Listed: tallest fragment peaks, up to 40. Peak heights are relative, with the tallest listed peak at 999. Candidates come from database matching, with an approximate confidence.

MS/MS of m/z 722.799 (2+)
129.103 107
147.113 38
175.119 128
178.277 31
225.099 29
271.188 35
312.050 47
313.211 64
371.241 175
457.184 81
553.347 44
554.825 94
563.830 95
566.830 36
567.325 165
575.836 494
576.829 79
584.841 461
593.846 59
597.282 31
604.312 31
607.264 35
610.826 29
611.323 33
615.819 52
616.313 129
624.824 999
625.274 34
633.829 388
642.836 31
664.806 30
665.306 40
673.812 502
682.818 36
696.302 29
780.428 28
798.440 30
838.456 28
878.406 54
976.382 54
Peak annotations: none made
Assignment: unidentified
Measured neutral mass: 1443.583 Da

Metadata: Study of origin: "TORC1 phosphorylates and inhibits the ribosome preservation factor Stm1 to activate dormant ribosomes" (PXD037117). The study's record names Saccharomyces cerevisiae and Homo sapiens. Experimental condition: extract: phosphopeptides (Fe(III)-IMAC enrichment). For these measurements the instrument was Orbitrap Fusion Lumos.